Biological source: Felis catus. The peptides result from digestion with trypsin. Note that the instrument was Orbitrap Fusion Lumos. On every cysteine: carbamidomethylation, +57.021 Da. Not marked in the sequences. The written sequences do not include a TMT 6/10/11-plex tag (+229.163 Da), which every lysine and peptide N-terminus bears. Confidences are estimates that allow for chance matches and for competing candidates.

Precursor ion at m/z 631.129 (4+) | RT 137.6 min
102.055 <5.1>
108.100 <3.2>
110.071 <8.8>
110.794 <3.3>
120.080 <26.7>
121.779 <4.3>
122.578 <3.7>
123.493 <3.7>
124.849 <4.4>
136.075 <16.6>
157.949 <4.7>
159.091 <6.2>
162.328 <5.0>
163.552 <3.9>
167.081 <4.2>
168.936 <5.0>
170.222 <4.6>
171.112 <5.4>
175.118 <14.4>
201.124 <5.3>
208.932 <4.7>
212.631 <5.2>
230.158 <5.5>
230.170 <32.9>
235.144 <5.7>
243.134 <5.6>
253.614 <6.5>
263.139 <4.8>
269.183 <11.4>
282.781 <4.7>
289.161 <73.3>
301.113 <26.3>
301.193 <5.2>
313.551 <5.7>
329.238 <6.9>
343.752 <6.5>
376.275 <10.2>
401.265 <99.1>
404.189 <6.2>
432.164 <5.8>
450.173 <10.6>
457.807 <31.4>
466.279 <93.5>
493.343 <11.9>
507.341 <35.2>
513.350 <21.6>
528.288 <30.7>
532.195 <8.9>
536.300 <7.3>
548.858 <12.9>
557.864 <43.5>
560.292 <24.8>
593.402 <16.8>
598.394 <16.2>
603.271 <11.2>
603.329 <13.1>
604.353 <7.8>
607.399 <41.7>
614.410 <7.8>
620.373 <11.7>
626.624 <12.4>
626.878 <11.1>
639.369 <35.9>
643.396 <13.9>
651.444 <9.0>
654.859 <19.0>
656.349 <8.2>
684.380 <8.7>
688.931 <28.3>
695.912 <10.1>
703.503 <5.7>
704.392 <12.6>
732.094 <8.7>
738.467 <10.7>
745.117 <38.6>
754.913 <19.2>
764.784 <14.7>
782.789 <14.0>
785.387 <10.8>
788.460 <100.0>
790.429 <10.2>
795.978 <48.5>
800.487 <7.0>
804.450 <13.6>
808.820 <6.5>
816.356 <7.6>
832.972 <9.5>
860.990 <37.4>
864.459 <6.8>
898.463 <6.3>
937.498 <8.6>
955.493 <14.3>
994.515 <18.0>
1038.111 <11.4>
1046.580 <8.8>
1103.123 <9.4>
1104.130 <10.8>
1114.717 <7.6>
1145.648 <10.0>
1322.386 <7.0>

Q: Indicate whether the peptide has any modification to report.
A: No.

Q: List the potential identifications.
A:
1) VKDLVTVYVDAVKDGGR | very strong, 99%

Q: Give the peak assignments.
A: y1 (175.118), y3 (289.161), y4 (404.189), y7(2+) (466.279), y8 (1046.580), y9 (1145.648), y10(2+) (654.859), y11(2+) (704.392), y12(2+) (754.913), y13(2+) (804.450), y14(2+) (860.990), b1 (329.238), b2(2+) (343.752), b3(2+) (401.265), b4(2+) (457.807), b5(2+) (507.341), b6 (1114.717), b6(2+) (557.864), b7(2+) (607.399), b8(2+) (688.931), b9(2+) (738.467), b10(2+) (795.978), b14(3+) (745.117), b6-H2O(2+) (548.858), b7-H2O(2+) (598.394), precursor-H2O(4+) (626.624), precursor-NH3(4+) (626.878), int(AV) (171.112), int(VT) (201.124), int(VY-CO) (235.144), int(VY) (263.139), int(DAVK) (643.396), imm(Y) (136.075), cleaved tag (230.170)

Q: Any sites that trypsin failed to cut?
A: The count is 2, after K2 and K13.

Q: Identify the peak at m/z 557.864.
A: The peak at m/z 557.864 comes from b6(2+), that is, the first 6 residues (VKDLVT), charge 2+.

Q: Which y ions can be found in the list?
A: y1, y3, y4, y7, y8, y9, y10, y11, y12, y13 and y14.